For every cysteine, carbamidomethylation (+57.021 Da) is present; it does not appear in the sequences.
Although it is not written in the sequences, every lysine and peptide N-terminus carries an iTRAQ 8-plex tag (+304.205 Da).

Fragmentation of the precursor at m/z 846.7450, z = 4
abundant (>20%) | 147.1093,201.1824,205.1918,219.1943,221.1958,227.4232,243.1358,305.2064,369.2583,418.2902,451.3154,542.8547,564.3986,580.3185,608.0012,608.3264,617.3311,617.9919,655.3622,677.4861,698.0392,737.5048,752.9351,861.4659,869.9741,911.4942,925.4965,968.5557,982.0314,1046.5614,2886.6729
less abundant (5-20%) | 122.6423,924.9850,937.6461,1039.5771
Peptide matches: {"KPLHYAADCGQLEILEFLLLK": "high, 99%"}
Mass error: +1.6 ppm
Share of listed intensity explained: 54%
Bond coverage: 11 of 20
Neutral mass: 3382.951 Da
Order taken from the database: P2-H4, Y5-D8, C9-G10, I14-E16, F17-L18
Explained peaks: {"y1+": 451.3154, "y2+": 564.3986, "y3+": 677.4861, "y5+": 937.6461, "b1+": 737.5048, "b1++": 369.2583, "b4++": 542.8547, "b8++": 752.9351, "b10++": 861.4659, "b11++": 925.4965, "b11+++": 617.3311, "b12++": 982.0314, "b13++": 1046.5614, "b13+++": 698.0392}

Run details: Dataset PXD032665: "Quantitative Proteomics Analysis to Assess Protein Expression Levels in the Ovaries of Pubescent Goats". The sample derives from Capra hircus. Sample conditions: strain: Anhui white goat; material: ovary; itraq mix: prepubertal and pubertal ovaries. The proteins underwent trypsin digestion. Data acquired on Q Exactive HF.